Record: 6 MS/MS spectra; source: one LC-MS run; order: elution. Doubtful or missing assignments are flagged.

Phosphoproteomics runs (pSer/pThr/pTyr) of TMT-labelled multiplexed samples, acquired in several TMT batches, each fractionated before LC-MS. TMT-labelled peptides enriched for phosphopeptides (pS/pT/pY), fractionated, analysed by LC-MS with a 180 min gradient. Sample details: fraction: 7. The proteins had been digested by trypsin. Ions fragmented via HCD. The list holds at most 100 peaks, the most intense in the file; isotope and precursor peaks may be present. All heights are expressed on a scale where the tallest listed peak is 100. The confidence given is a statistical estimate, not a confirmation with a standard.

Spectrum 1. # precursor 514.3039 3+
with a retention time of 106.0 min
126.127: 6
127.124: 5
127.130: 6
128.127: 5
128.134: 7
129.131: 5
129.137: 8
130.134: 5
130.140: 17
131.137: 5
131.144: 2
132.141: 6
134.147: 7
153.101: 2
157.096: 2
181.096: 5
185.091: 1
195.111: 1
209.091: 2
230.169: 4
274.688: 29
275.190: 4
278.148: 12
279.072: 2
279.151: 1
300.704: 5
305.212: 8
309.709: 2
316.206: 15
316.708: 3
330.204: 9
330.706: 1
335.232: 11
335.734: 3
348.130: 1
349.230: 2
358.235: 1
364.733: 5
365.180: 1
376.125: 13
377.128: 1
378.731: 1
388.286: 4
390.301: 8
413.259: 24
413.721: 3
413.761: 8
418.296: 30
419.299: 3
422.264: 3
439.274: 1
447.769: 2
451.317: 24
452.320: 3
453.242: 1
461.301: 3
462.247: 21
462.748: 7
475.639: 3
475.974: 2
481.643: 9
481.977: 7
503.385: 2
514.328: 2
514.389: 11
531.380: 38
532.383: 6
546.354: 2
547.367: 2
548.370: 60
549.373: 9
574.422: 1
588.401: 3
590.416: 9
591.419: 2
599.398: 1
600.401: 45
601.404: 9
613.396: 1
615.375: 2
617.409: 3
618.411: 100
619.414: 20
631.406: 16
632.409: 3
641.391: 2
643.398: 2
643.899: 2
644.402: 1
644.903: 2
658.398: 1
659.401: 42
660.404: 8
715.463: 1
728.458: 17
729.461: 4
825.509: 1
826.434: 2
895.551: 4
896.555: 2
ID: (tmtpro)-LLSPPT(ph)PK(tmtpro)
Conf.: 99%
Could also be: none
Monoisotopic mass: 1539.8923 Da | Precursor mass error: -1.6 ppm | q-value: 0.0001 | Measured neutral mass: 1539.890 Da | Order taken from the database: P5-T6
Identified fragments: 126.13 tag reporter | 127.12 tag reporter | 127.13 tag reporter | 128.13 tag reporter | 128.13 tag reporter | 129.13 tag reporter | 129.14 tag reporter | 130.13 tag reporter | 130.14 tag reporter | 131.14 tag reporter | 131.14 tag reporter | 132.14 tag reporter | 134.15 tag reporter | 157.10 int. SP-CO | 185.09 int. SP | 195.11 int. PP | 274.69 y2++ | 275.19 y2++ M+1 | 279.07 int. PT(ph) | 305.21 intact tag | 316.21 y3-H3PO4++ | 316.71 y3-H3PO4++ M+1 | 364.73 y4-H3PO4++ | 376.13 int. PPT(ph) | 377.13 int. PPT(ph) M+1 | 390.30 a1+ | 413.26 y5-H3PO4++ | 413.72 y4++ | 413.76 y5-H3PO4++ M+1 | 418.30 b1+ | 419.30 b1+ M+1 | 451.32 y1+ | 452.32 y1+ M+1 | 453.24 y5-H2O++ | 462.25 y5++ | 462.75 y5++ M+1 | 481.64 precursor-H3PO4+++ | 481.98 precursor-H3PO4+++ M+1 | 503.39 a2+ | 531.38 b2+ | 532.38 b2+ M+1 | 548.37 y2+ | 549.37 y2+ M+1 | 590.42 a3+ | 591.42 a3+ M+1 | 600.40 b3-H2O+ | 601.40 b3-H2O+ M+1 | 618.41 b3+ | 619.41 b3+ M+1 | 631.41 y3-H3PO4+ | 632.41 y3-H3PO4+ M+1 | 715.46 b4+ | 728.46 y4-H3PO4+ | 729.46 y4-H3PO4+ M+1 | 825.51 y5-H3PO4+ | 826.43 y4+ | 895.55 b6-H3PO4+ | 896.56 b6-H3PO4+ M+1

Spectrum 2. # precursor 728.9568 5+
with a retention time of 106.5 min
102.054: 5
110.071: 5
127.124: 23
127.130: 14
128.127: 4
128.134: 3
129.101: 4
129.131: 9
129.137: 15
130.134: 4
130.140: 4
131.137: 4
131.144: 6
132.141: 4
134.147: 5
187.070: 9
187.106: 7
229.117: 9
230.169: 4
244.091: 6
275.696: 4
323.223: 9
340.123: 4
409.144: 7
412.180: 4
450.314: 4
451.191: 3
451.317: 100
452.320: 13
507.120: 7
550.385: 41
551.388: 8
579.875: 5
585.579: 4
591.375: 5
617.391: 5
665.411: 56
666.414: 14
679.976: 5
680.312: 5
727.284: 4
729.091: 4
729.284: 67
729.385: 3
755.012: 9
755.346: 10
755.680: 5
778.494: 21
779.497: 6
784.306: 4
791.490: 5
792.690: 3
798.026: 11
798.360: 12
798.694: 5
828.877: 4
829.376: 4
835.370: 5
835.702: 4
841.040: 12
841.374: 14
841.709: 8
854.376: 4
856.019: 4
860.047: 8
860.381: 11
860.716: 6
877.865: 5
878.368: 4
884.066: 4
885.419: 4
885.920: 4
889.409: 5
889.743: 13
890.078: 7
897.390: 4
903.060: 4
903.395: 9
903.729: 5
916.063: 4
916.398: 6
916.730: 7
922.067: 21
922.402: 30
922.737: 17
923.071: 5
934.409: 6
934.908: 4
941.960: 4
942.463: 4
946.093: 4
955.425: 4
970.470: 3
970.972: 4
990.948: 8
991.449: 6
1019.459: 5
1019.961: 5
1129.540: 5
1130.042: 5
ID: (tmtpro)-DSHS(ph)PEGSTATYHLLGPQEEGEGVLDVK(tmtpro)
Conf.: 65%
Could also be: (tmtpro)-DSHSPEGS(ph)TATYHLLGPQEEGEGVLDVK(tmtpro) (prob. 10%); (tmtpro)-DS(ph)HSPEGSTATYHLLGPQEEGEGVLDVK(tmtpro) (prob. 5%); (tmtpro)-DSHSPEGSTAT(ph)YHLLGPQEEGEGVLDVK(tmtpro) (prob. 5%)
The peaks do not settle the modification site.
Measured neutral mass: 3639.748 Da
Identified fragments (best match): 102.05 imm(E) | 110.07 imm(H) | 127.12 tag reporter | 127.13 tag reporter | 128.13 tag reporter | 128.13 tag reporter | 129.13 tag reporter | 129.14 tag reporter | 130.13 tag reporter | 130.14 tag reporter | 131.14 tag reporter | 131.14 tag reporter | 132.14 tag reporter | 134.15 tag reporter | 187.07 int. EG | 229.12 int. LD | 244.09 int. GEG | 275.70 y2++ | 412.18 int. GPQE | 451.32 y1+ | 452.32 y1+ M+1 | 550.39 y2+ | 551.39 y2+ M+1 | 585.58 b13+++ | 665.41 y3+ | 666.41 y3+ M+1 | 679.98 b16+++ | 680.31 b16+++ M+1 | 755.01 b18+++ | 755.35 b18+++ M+1 | 755.68 b18+++ M+2 | 778.49 y4+ | 779.50 y4+ M+1 | 798.03 b19+++ | 798.36 b19+++ M+1 | 798.69 b19+++ M+2 | 828.88 b13-H3PO4++ | 829.38 b13-H3PO4++ M+1 | 841.04 b20+++ | 841.37 b20+++ M+1 | 841.71 b20+++ M+2 | 860.05 b21+++ | 860.38 b21+++ M+1 | 860.72 b21+++ M+2 | 877.87 b13++ | 878.37 b13++ M+1 | 885.42 b14-H3PO4++ | 885.92 b14-H3PO4++ M+1 | 903.06 b22+++ | 903.40 b22+++ M+1 | 903.73 b22+++ M+2 | 922.07 b23+++ | 922.40 b23+++ M+1 | 922.74 b23+++ M+2 | 923.07 b23+++ M+3 | 934.41 b14++ | 934.91 b14++ M+1 | 941.96 b15-H3PO4++ | 942.46 b15-H3PO4++ M+1 | 970.47 b16-H3PO4++ | 970.97 b16-H3PO4++ M+1 | 990.95 b15++ | 991.45 b15++ M+1 | 1019.46 b16++ | 1019.96 b16++ M+1

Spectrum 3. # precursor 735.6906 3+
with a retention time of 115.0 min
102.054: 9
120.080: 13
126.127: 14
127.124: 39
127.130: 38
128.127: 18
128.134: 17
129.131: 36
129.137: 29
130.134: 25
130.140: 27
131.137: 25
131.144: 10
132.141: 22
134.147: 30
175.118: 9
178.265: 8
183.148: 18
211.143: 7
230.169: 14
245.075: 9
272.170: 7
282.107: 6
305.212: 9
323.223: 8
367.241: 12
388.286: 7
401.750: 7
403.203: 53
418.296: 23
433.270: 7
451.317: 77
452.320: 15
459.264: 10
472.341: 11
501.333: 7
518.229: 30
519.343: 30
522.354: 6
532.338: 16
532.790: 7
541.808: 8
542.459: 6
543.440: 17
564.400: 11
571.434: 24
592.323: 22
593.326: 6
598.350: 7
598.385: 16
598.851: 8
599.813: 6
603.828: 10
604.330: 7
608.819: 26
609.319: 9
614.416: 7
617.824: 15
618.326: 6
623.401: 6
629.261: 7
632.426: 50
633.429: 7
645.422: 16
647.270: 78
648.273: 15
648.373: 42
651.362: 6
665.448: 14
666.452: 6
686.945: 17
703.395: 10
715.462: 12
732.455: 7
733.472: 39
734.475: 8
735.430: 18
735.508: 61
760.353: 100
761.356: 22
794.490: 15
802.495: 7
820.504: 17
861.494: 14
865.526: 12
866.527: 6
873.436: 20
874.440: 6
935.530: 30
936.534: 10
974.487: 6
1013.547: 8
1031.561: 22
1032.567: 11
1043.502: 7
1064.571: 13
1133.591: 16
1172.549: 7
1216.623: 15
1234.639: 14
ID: (tmtpro)-LTLTSDES(ph)TLIEDGNGR
Conf.: 95%
Could also be: none
Monoisotopic mass: 2204.0534 Da | Precursor mass error: -1.6 ppm | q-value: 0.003 | Measured neutral mass: 2204.050 Da | Order taken from the database: G14-G16
Identified fragments: 102.05 imm(E) | 126.13 tag reporter | 127.12 tag reporter | 127.13 tag reporter | 128.13 tag reporter | 128.13 tag reporter | 129.13 tag reporter | 129.14 tag reporter | 130.13 tag reporter | 130.14 tag reporter | 131.14 tag reporter | 131.14 tag reporter | 132.14 tag reporter | 134.15 tag reporter | 175.12 y1+ | 245.08 int. DE | 305.21 intact tag | 403.20 y4+ | 418.30 b1+ | 501.33 b2-H2O+ | 518.23 y5+ | 519.34 b2+ | 614.42 b3-H2O+ | 629.26 y6-H2O+ | 632.43 b3+ | 633.43 b3+ M+1 | 647.27 y6+ | 648.27 y6+ M+1 | 715.46 b4-H2O+ | 733.47 b4+ | 734.48 b4+ M+1 | 760.35 y7+ | 761.36 y7+ M+1 | 802.50 b5-H2O+ | 820.50 b5+ | 873.44 y8+ | 874.44 y8+ M+1 | 935.53 b6+ | 936.53 b6+ M+1 | 974.49 y9+ | 1043.50 y10-H3PO4+ | 1064.57 b7+ | 1133.59 b8-H3PO4+ | 1172.55 y11-H3PO4+ | 1234.64 b9-H3PO4+

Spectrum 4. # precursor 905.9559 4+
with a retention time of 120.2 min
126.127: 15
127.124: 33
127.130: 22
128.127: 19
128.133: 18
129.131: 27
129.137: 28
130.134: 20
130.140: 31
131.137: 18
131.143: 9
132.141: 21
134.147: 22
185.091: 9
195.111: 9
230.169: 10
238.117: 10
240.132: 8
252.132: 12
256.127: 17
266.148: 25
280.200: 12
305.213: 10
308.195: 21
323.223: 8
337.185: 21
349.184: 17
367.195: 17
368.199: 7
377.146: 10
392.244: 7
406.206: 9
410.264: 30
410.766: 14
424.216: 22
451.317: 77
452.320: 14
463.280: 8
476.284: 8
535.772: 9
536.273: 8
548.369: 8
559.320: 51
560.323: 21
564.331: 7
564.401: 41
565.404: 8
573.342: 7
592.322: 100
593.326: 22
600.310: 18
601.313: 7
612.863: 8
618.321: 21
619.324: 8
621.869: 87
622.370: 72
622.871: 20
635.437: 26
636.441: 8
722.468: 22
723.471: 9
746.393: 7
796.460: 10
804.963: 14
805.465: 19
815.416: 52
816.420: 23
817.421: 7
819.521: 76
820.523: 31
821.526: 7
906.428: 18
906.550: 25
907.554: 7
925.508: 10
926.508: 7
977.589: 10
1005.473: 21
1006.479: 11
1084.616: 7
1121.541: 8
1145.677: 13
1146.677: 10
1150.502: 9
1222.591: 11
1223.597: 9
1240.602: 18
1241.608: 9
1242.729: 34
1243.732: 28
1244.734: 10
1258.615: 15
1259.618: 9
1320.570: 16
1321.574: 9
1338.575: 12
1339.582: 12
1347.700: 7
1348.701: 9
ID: (tmtpro)-SAEPGS(ph)PGTSTPPLPAT(ph)PPATPPAASPSALK(tmtpro)
Conf.: 85%
Could also be: (tmtpro)-SAEPGS(ph)PGTST(ph)PPLPATPPATPPAASPSALK(tmtpro) (prob. 5%)
The peaks do not settle the modification site.
Monoisotopic mass: 3619.8073 Da | Precursor mass error: -3.5 ppm | Measured neutral mass: 3619.794 Da | Order taken from the database: P4-G5, S6-T17, P18-T21, P23-A24, A25-S26
Identified fragments (best match): 126.13 tag reporter | 127.12 tag reporter | 127.13 tag reporter | 128.13 tag reporter | 128.13 tag reporter | 129.13 tag reporter | 129.14 tag reporter | 130.13 tag reporter | 130.14 tag reporter | 131.14 tag reporter | 131.14 tag reporter | 132.14 tag reporter | 134.15 tag reporter | 185.09 int. SP | 195.11 int. PP | 238.12 int. PGT-H2O | 240.13 int. PAA | 256.13 int. PGT | 266.15 int. PPA | 305.21 intact tag | 308.20 int. PPL | 337.19 int. PPAA | 367.20 int. PPAT | 368.20 int. PPAT M+1 | 392.24 b1+ | 410.26 y5++ | 410.77 y5++ M+1 | 424.22 int. PPAAS | 451.32 y1+ | 452.32 y1+ M+1 | 463.28 b2+ | 476.28 int. PPLPA | 564.33 a3+ | 564.40 y2+ | 565.40 y2+ M+1 | 573.34 y9++ | 592.32 b3+ | 593.33 b3+ M+1 | 612.86 y10-H2O++ | 621.87 y10++ | 622.37 y10++ M+1 | 622.87 y10++ M+2 | 635.44 y3+ | 636.44 y3+ M+1 | 722.47 y4+ | 723.47 y4+ M+1 | 746.39 b5+ | 804.96 y14++ | 805.47 y14++ M+1 | 815.42 b6-H3PO4+ | 816.42 b6-H3PO4+ M+1 | 817.42 b6-H3PO4+ M+2 | 819.52 y5+ | 820.52 y5+ M+1 | 821.53 y5+ M+2 | 977.59 y7+ | 1145.68 y9+ | 1146.68 y9+ M+1 | 1150.50 b9-H2O+ | 1242.73 y10+ | 1243.73 y10+ M+1 | 1244.73 y10+ M+2 | 1258.62 b11-H3PO4+ | 1259.62 b11-H3PO4+ M+1 | 1338.58 b11-H2O+ | 1339.58 b11-H2O+ M+1

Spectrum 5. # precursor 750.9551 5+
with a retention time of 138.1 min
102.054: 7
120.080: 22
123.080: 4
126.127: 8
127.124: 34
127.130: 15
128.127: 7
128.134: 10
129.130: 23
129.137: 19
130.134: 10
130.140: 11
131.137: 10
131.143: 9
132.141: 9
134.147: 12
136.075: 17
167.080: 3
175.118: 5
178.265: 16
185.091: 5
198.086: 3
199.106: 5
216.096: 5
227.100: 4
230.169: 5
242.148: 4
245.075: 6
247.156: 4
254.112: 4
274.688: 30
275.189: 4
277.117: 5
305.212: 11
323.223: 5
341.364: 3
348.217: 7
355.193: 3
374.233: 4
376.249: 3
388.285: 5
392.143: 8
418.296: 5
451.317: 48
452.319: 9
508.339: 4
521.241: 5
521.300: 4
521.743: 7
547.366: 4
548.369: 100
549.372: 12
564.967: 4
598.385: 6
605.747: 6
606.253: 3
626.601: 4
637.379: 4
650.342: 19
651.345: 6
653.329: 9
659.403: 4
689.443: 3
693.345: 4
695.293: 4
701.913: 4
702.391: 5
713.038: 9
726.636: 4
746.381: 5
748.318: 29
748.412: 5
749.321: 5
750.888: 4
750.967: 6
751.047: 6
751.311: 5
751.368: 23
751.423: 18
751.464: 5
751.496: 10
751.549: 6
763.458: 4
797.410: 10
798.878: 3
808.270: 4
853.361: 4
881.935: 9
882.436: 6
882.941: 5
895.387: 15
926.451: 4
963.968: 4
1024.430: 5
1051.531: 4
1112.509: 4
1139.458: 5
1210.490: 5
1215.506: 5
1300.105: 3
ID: (tmtpro)-S(ph)FEFEDASSLQSLYPSSPTENGTESQPK(tmtpro)
Conf.: 85%
Could also be: none
Monoisotopic mass: 3749.7483 Da | Precursor mass error: -2.4 ppm | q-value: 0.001 | Measured neutral mass: 3749.739 Da | Order taken from the database: S1-E3, S8-Y14, P15-S17, P18-E24, S25-Q26
Identified fragments: 102.05 imm(E) | 120.08 imm(F) | 126.13 tag reporter | 127.12 tag reporter | 127.13 tag reporter | 128.13 tag reporter | 128.13 tag reporter | 129.13 tag reporter | 129.14 tag reporter | 130.13 tag reporter | 130.14 tag reporter | 131.14 tag reporter | 131.14 tag reporter | 132.14 tag reporter | 134.15 tag reporter | 136.08 imm(Y) | 167.08 int. PS-H2O | 185.09 int. PS | 198.09 int. QS-H2O | 199.11 int. PT | 216.10 int. QS | 242.15 int. LQ | 245.08 int. ED | 274.69 y2++ | 275.19 y2++ M+1 | 277.12 int. FE | 305.21 intact tag | 392.14 int. FED | 451.32 y1+ | 452.32 y1+ M+1 | 521.30 b2-H3PO4+ | 548.37 y2+ | 549.37 y2+ M+1 | 650.34 b3-H3PO4+ | 651.35 b3-H3PO4+ M+1 | 659.40 y3-NH3+ | 746.38 y11++ | 748.32 b3+ | 749.32 b3+ M+1 | 763.46 y4+ | 797.41 b4-H3PO4+ | 881.94 y14++ | 882.44 y14++ M+1 | 882.94 y14++ M+2 | 895.39 b4+ | 926.45 b5-H3PO4+ | 1024.43 b5+ | 1112.51 b7-H3PO4+ | 1139.46 b6+ | 1210.49 b7+

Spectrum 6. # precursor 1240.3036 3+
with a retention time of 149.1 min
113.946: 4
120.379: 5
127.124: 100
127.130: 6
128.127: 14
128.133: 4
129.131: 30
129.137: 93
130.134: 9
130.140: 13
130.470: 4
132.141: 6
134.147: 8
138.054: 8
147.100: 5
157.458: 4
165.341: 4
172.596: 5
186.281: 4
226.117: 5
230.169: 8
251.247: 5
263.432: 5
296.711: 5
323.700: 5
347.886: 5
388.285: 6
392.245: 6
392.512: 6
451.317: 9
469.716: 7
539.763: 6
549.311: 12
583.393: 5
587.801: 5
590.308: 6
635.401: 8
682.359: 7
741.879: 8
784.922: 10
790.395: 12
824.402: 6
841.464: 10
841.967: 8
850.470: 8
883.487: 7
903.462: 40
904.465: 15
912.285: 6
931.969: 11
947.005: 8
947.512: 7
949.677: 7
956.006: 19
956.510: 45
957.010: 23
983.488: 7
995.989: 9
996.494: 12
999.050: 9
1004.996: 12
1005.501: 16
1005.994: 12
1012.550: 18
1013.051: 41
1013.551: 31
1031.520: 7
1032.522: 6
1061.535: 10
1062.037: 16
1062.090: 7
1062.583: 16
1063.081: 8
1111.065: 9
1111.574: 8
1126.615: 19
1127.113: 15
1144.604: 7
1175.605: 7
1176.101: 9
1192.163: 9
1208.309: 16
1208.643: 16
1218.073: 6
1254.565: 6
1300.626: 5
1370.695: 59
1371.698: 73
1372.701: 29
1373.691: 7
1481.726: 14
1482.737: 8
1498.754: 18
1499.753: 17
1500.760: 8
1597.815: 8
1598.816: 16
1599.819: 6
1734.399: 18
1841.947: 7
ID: (tmtpro)-SES(ph)IK(tmtpro)ESESLTELVQPEIQPQEFLNR
Conf.: 55%
Could also be: (tmtpro)-SESIK(tmtpro)ES(ph)ESLTELVQPEIQPQEFLNR (prob. 15%); (tmtpro)-SESIK(tmtpro)ESES(ph)LTELVQPEIQPQEFLNR (prob. 10%)
The peaks do not settle the modification site.
Measured neutral mass: 3717.889 Da
Identified fragments (best match): 127.12 tag reporter | 127.13 tag reporter | 128.13 tag reporter | 128.13 tag reporter | 129.13 tag reporter | 129.14 tag reporter | 130.13 tag reporter | 130.14 tag reporter | 132.14 tag reporter | 134.15 tag reporter | 392.25 b1+ | 549.31 y4+ | 590.31 b3-H3PO4+ | 824.40 b9-H2O++ | 903.46 y7+ | 904.47 y7+ M+1 | 931.97 b11-NH3++ | 956.01 b12-H3PO4++ | 995.99 b12-H2O++ | 996.49 b12-H2O++ M+1 | 1005.00 b12++ | 1005.50 b12++ M+1 | 1005.99 b12++ M+2 | 1012.55 b13-H3PO4++ | 1013.05 b13-H3PO4++ M+1 | 1013.55 b13-H3PO4++ M+2 | 1031.52 y8+ | 1032.52 y8+ M+1 | 1061.54 b13++ | 1062.04 b13++ M+1 | 1062.09 b14-H3PO4++ | 1062.58 b14-H3PO4++ M+1 | 1063.08 b14-H3PO4++ M+2 | 1111.07 b14++ | 1111.57 b14++ M+1 | 1144.60 y9+ | 1370.70 y11+ | 1371.70 y11+ M+1 | 1372.70 y11+ M+2 | 1481.73 y12-NH3+ | 1482.74 y12-NH3+ M+1 | 1498.75 y12+ | 1499.75 y12+ M+1 | 1500.76 y12+ M+2 | 1597.82 y13+ | 1598.82 y13+ M+1 | 1599.82 y13+ M+2